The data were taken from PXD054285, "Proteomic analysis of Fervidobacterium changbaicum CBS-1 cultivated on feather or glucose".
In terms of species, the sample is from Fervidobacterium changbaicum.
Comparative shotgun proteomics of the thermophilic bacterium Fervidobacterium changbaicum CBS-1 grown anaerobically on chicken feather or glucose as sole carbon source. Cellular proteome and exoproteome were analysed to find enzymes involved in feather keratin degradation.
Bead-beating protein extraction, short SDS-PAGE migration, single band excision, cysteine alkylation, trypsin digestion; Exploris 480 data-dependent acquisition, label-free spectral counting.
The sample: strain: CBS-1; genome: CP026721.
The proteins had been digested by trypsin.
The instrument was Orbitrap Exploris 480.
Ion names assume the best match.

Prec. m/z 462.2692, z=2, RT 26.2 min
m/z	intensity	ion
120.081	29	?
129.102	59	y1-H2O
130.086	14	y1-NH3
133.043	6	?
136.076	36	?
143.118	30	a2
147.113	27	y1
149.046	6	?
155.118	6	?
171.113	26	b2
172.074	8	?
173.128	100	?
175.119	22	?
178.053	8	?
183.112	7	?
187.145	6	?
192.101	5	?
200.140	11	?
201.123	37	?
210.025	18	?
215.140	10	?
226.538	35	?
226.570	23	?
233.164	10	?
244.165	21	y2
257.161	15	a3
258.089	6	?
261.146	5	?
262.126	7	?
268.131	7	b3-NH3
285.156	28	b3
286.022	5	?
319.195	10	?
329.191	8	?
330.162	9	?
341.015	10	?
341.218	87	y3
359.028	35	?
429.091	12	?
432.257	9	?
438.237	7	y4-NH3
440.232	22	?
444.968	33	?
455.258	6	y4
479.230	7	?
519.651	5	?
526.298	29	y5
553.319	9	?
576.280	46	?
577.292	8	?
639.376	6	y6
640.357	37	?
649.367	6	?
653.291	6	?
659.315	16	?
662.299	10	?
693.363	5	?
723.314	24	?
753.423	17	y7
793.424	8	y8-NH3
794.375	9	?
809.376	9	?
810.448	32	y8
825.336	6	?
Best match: LGNIANPPK - very high
Modified residues: none; Elemental formula: C41H70N12O12; Error: +0.3 ppm; Intensity explained: 36%; Source protein: Reverse gyrase (rgy, A0ABX5QV74)